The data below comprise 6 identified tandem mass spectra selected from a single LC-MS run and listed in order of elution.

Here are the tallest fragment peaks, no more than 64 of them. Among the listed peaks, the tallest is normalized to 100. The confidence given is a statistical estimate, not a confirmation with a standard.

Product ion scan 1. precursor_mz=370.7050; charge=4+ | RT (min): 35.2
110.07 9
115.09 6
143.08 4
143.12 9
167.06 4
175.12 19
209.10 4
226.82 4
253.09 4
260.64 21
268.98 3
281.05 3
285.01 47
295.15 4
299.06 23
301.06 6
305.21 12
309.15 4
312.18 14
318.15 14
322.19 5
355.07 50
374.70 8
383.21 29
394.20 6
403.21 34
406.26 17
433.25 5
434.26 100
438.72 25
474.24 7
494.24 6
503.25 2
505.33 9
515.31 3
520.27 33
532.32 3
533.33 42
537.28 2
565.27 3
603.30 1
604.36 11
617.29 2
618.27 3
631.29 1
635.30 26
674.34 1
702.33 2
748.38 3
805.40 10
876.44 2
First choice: (tmtpro)-EVAAGLDHAHR (very strong)
PTMs: a TMTpro tag on the N-terminus
Precursor error: -0.4 ppm
Residues the ladder does not order: none
Fragment matches: 110.07 -> immonium H, 115.09 -> internal AA-CO, 143.08 -> internal AA, 175.12 -> y(1), 209.10 -> internal HA, 253.09 -> internal DH, 260.64 -> y(4)²⁺, 295.15 -> y(2)-NH3, 305.21 -> intact tag, 309.15 -> y(5)-H2O²⁺, 312.18 -> y(2), 318.15 -> y(5)²⁺, 374.70 -> y(6)²⁺, 383.21 -> y(3), 394.20 -> y(7)-H2O²⁺, 403.21 -> y(7)²⁺, 406.26 -> a(1), 434.26 -> b(1), 438.72 -> y(8)²⁺, 474.24 -> y(9)²⁺, 503.25 -> y(4)-NH3, 505.33 -> a(2), 515.31 -> b(2)-H2O, 520.27 -> y(4), 533.33 -> b(2), 604.36 -> b(3), 617.29 -> y(5)-H2O, 618.27 -> y(5)-NH3, 635.30 -> y(5), 748.38 -> y(6), 805.40 -> y(7), 876.44 -> y(8)

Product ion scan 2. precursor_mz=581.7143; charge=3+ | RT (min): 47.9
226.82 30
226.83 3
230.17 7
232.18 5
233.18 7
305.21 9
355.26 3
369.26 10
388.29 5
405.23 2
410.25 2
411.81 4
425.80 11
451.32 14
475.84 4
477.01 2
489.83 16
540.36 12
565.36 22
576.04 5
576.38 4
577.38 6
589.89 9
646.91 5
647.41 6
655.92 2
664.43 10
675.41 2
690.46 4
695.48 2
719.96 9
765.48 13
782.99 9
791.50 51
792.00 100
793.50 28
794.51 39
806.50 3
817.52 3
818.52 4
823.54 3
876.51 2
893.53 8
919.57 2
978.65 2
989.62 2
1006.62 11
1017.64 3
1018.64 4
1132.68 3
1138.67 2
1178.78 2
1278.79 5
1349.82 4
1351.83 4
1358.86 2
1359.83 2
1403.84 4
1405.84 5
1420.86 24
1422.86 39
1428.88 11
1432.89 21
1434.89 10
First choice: (tmtpro)-K(tmtpro)LQTVNK(tmtpro) (very strong)
PTMs: a TMTpro tag on the N-terminus, a TMTpro tag on K1 and a TMTpro tag on K7
Precursor error: -1.4 ppm
Residues the ladder does not order: none
Fragment matches: 305.21 -> intact tag, 369.26 -> b(1)²⁺, 425.80 -> b(2)²⁺, 451.32 -> y(1), 489.83 -> b(3)²⁺, 540.36 -> b(4)²⁺, 565.36 -> y(2), 576.04 -> prec-NH3³⁺, 589.89 -> b(5)²⁺, 646.91 -> b(6)²⁺, 647.41 -> y(3)-NH3, 664.43 -> y(3), 765.48 -> y(4), 876.51 -> y(5)-NH3, 893.53 -> y(5), 978.65 -> b(3), 1006.62 -> y(6), 1178.78 -> b(5)

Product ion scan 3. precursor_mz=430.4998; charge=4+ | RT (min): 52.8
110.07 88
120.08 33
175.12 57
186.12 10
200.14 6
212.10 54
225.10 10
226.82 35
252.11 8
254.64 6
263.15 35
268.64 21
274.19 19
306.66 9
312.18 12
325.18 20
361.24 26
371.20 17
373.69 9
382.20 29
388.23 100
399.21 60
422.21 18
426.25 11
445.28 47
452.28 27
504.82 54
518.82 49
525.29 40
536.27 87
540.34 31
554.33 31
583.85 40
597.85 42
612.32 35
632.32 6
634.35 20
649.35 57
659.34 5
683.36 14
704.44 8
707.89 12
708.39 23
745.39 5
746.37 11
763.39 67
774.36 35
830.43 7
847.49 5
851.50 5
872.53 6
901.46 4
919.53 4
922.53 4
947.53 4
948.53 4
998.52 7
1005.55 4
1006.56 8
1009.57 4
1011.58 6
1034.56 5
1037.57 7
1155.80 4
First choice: (tmtpro)-FIRPAFASHNVR (very strong)
PTMs: a TMTpro tag on the N-terminus
Precursor error: -0.0 ppm
Residues the ladder does not order: I2-R3
Fragment matches: 110.07 -> immonium H, 120.08 -> immonium F, 175.12 -> y(1), 225.10 -> internal SH, 252.11 -> internal HN, 254.64 -> y(4)-NH3²⁺, 263.15 -> y(4)²⁺, 274.19 -> y(2), 306.66 -> y(5)²⁺, 361.24 -> b(3)²⁺, 371.20 -> y(3)-NH3, 388.23 -> y(3), 426.25 -> prec-NH3⁴⁺, 445.28 -> b(5)²⁺, 452.28 -> b(1), 518.82 -> b(6)²⁺, 525.29 -> y(4), 554.33 -> b(7)²⁺, 597.85 -> b(8)²⁺, 612.32 -> y(5), 634.35 -> y(11)²⁺, 683.36 -> y(6), 704.44 -> b(3)-NH3, 830.43 -> y(7), 872.53 -> b(5)-NH3, 901.46 -> y(8), 998.52 -> y(9)

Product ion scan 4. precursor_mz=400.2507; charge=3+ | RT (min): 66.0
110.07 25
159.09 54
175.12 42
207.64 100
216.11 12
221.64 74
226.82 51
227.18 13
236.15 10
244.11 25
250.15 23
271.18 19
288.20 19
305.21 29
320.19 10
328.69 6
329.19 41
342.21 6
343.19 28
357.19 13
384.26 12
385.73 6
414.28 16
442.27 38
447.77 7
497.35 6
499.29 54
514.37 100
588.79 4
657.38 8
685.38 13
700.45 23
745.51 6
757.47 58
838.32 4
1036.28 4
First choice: (tmtpro)-HGWILLR (very strong)
PTMs: a TMTpro tag on the N-terminus
Precursor error: -0.4 ppm
Residues the ladder does not order: none
Fragment matches: 110.07 -> immonium H, 159.09 -> immonium W, 175.12 -> y(1), 216.11 -> internal GW-CO, 221.64 -> b(1)²⁺, 227.18 -> internal IL, 244.11 -> internal GW, 250.15 -> b(2)²⁺, 271.18 -> y(2)-NH3, 288.20 -> y(2), 305.21 -> intact tag, 342.21 -> y(5)-NH3²⁺, 343.19 -> b(3)²⁺, 357.19 -> internal GWI, 384.26 -> y(3)-NH3, 414.28 -> a(1), 442.27 -> b(1), 497.35 -> y(4)-NH3, 499.29 -> b(2), 514.37 -> y(4), 657.38 -> a(3), 685.38 -> b(3), 700.45 -> y(5), 757.47 -> y(6)

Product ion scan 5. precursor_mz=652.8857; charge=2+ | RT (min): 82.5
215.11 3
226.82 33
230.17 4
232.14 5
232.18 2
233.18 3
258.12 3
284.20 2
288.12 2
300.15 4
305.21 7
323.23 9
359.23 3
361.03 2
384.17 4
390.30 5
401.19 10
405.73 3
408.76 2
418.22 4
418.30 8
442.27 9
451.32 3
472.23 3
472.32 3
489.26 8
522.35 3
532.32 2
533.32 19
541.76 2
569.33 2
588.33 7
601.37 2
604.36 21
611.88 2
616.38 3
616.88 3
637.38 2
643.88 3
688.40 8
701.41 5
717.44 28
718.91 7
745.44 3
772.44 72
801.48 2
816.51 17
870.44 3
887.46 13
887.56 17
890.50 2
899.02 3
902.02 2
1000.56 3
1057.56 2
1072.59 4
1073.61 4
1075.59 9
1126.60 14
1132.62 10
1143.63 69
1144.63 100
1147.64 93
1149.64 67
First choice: (tmtpro)-LDAIVAWGR (very strong)
PTMs: a TMTpro tag on the N-terminus
Precursor error: -0.4 ppm
Residues the ladder does not order: G8-R9
Fragment matches: 215.11 -> y(2)-NH3, 232.14 -> y(2), 284.20 -> internal AIV, 300.15 -> internal DAI, 305.21 -> intact tag, 390.30 -> a(1), 401.19 -> y(3)-NH3, 418.22 -> y(3), 418.30 -> b(1), 472.23 -> y(4)-NH3, 489.26 -> y(4), 533.32 -> b(2), 588.33 -> y(5), 604.36 -> b(3), 643.88 -> prec-H2O²⁺, 701.41 -> y(6), 717.44 -> b(4), 772.44 -> y(7), 816.51 -> b(5), 870.44 -> y(8)-NH3

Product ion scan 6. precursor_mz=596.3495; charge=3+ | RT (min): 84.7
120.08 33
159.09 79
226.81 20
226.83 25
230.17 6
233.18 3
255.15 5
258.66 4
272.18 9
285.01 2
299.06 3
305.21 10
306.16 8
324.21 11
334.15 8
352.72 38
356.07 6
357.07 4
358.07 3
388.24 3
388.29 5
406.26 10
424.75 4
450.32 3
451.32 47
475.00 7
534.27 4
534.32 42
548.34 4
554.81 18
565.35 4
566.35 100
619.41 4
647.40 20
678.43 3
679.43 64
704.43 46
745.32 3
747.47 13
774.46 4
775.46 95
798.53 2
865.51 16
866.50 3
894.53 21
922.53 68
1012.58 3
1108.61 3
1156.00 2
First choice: (tmtpro)-TQIGAFWLDK(tmtpro) (very strong)
PTMs: a TMTpro tag on the N-terminus and a TMTpro tag on K10
Precursor error: -0.4 ppm
Residues the ladder does not order: none
Fragment matches: 120.08 -> immonium F, 159.09 -> immonium W, 305.21 -> intact tag, 306.16 -> internal FW-CO, 334.15 -> internal FW, 406.26 -> b(1), 424.75 -> y(4)-NH3²⁺, 451.32 -> y(1), 534.32 -> b(2), 548.34 -> y(2)-H2O, 566.35 -> y(2), 619.41 -> a(3), 647.40 -> b(3), 679.43 -> y(3), 704.43 -> b(4), 747.47 -> a(5), 775.46 -> b(5), 865.51 -> y(4), 894.53 -> a(6), 922.53 -> b(6), 1012.58 -> y(5), 1108.61 -> b(7)

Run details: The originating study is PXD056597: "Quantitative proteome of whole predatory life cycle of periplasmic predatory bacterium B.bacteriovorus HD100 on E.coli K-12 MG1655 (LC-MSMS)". Source organism: Bdellovibrio bacteriovorus HD100. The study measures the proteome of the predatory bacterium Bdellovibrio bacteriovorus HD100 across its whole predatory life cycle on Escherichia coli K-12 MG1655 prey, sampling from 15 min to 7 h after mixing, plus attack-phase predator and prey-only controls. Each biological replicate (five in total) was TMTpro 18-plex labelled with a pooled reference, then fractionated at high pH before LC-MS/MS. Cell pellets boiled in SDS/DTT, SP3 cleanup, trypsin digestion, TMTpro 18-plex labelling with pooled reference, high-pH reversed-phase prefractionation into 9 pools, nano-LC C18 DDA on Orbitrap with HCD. Sample details: strain: HD100 and K-12 MG1655; material: cell pellet; genotype: wild type; medium: Ca/HEPES buffer. The digestion used trypsin. Instrument of acquisition: Orbitrap Fusion Lumos.